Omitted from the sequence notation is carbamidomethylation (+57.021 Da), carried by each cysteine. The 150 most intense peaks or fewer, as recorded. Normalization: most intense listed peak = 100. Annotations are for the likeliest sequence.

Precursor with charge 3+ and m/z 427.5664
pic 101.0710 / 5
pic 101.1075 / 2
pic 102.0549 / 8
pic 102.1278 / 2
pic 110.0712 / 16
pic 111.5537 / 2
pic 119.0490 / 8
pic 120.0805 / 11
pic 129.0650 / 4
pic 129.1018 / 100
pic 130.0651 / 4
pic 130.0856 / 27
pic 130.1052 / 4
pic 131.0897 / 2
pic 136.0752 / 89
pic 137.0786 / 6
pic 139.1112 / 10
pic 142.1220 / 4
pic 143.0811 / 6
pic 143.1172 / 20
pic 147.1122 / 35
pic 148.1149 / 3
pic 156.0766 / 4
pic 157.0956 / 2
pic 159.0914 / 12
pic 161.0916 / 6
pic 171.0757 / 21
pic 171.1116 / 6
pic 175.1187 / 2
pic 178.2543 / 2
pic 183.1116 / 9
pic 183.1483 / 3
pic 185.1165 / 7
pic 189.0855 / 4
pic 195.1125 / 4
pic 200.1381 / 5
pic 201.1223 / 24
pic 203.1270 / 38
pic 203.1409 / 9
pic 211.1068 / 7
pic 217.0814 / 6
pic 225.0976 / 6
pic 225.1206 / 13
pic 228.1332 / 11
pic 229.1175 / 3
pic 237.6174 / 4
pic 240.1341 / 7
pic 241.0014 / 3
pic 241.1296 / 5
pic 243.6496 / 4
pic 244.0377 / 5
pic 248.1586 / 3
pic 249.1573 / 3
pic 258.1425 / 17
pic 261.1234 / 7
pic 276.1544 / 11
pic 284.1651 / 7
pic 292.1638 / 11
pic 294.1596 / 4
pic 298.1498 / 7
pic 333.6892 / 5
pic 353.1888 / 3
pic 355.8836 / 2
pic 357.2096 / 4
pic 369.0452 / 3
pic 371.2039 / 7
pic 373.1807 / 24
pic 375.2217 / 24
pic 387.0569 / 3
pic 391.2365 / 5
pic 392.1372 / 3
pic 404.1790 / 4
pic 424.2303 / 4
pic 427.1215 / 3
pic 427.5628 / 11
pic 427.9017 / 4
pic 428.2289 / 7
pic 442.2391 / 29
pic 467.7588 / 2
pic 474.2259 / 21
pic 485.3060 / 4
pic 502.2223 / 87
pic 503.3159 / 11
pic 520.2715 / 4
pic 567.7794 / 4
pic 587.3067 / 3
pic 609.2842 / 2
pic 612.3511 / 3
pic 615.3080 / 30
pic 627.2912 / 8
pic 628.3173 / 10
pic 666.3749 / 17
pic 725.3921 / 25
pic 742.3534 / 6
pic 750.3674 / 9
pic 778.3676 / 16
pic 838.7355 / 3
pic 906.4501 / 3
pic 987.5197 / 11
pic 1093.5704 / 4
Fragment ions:
129.10	y1-H2O
136.08	Y immonium
502.22	b4
147.11	y1
615.31	b5
130.09	y1-NH3
375.22	y3
373.18	b3
474.23	a4
258.14	y2-H2O
666.37	y5
778.37	b6
427.56	prec³⁺
276.15	y2
503.32	y4
987.52	b8-H2O
102.05	E immonium
137.08	Y immonium M+1
241.13	b2-NH3
333.69	y5²⁺
357.21	y3-H2O
130.11	y1-H2O M+1
485.31	y4-H2O
243.65	y4-NH3²⁺
520.27	internal-YKVE
130.07	y2-NH3²⁺
906.45	b7
587.31	a5
148.11	y1 M+1
101.11	K immonium
131.09	y1-NH3 M+1
Interpretation: TRDEIYKVEK, probability 99%
Chemical formula: C56H93N15O19
Error: +0.1 ppm
Share of listed intensity explained: 54%
Bond coverage: 7 of 9
From protein: Ubiquitin carboxyl-terminal hydrolase (DASC09_002080, A0AAV5QDI7)
Location: 347-356
Observed mass: 1279.677 Da

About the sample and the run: This one is from Saccharomycopsis capsularis. For digestion, trypsin was used. Acquisition was done on Q Exactive. Fragments with a clear isotope pattern were recalculated as singly charged ions.